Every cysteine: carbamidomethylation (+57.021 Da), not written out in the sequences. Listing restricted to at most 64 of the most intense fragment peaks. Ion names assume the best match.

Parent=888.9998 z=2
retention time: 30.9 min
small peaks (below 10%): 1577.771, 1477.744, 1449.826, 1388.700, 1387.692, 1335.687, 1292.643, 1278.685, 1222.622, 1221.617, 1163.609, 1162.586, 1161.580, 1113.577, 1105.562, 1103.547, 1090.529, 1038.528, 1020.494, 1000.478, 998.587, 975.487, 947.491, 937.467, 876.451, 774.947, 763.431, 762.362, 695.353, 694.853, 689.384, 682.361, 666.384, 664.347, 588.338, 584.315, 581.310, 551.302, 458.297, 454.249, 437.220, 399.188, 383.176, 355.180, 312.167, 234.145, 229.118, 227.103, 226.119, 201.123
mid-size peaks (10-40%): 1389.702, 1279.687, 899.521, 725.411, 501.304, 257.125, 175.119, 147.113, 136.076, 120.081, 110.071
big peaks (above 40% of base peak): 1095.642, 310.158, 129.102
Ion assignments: y1 +K = 147.113 | y2 +S = 234.145 | y5 +PAV = 501.304 | y6 +S = 588.338 | y7 +T = 689.384 | y9 +PI = 899.521 | y10 +V = 998.587 | y11 +P = 1095.642 | y12 +K(+226.08) = 1449.826 | y12^2 = 725.411 | y13^2 +V = 774.947 | b2 +EV = 229.118 | b4 +VK(+226.08) = 682.361 | y1-H2O = 129.102 | b4-H2O = 664.347 | b13-H2O^2 = 763.431 | a2 = 201.123 | VK(+226.08)P internal = 551.302
Proposed peptides:
1. EVVK(+226.08)PVPITSPAVSK, 90%
Precursor mass error: -0.3 ppm
Cleavages seen: 10 of 14
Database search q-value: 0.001
Observed mass: 1775.985 Da
Order taken from the database: E1-V2, P7-I8, P11-V13

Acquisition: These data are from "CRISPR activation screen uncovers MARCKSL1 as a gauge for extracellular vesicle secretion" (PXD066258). The material is from Homo sapiens. Proteins were cut into peptides with trypsin. Fragmented by HCD.